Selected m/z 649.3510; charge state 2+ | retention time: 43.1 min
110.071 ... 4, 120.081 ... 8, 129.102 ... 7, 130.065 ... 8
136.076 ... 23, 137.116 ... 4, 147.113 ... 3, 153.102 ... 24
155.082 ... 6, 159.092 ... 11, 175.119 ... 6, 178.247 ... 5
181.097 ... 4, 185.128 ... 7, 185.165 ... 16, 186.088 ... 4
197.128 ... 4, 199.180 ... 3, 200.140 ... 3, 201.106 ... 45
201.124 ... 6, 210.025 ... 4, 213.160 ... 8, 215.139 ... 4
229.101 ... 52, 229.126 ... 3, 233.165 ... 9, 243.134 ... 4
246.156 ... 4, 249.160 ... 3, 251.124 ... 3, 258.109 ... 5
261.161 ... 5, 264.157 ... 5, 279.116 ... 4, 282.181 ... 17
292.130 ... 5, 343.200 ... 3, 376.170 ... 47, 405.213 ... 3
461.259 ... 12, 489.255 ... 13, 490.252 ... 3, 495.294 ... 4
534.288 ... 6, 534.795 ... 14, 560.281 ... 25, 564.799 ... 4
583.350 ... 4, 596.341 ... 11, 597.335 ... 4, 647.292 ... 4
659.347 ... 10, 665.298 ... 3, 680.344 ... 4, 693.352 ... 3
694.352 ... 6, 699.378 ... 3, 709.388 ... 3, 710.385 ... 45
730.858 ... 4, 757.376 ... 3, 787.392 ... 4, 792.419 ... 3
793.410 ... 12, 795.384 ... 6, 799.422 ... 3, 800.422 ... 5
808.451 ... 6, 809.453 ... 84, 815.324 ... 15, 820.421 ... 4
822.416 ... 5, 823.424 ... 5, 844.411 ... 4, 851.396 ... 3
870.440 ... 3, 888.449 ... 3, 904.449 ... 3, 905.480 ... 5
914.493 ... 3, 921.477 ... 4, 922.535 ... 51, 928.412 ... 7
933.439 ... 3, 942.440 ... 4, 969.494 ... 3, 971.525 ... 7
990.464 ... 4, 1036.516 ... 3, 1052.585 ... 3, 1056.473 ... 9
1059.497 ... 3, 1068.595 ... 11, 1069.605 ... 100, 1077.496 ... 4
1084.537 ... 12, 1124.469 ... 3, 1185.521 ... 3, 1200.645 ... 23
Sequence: PMFIVNTNVPR(+10.01) - 99%
Monoisotopic mass: 1296.6888 Da
Error: -1.0 ppm
Bond coverage: 9 of 10
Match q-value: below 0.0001
Ion assignments: 120.08 [F immonium], 185.13 [y1+], 185.17 [IV-CO internal], 197.13 [VP internal], 201.11 [a2+], 213.16 [IV internal], 229.10 [b2+], 233.17 [FI-CO internal], 251.12 [MF-CO internal], 261.16 [FI internal], 279.12 [MF internal], 282.18 [y2+], 376.17 [b3+], 461.26 [a4+], 489.26 [b4+], 495.29 [y4+], 596.34 [y5+], 693.35 [y6-NH3+], 710.39 [y6+], 792.42 [y7-NH3+], 809.45 [y7+], 922.54 [y8+], 1052.59 [y9-NH3+], 1069.61 [y9+], 1200.65 [y10+]

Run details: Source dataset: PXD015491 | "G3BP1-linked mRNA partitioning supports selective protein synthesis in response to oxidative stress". Organism of origin: Homo sapiens. Experimental condition: strain: PC-3; material: cells; extract: streptavidin pull-down of APEX-biotinylated proteins; silac mix: light empty-vector APEX control and heavy APEX-G3BP1. Enzymatic digestion was performed using trypsin. Fragment spectra were generated by HCD and measured on Orbitrap Fusion Lumos.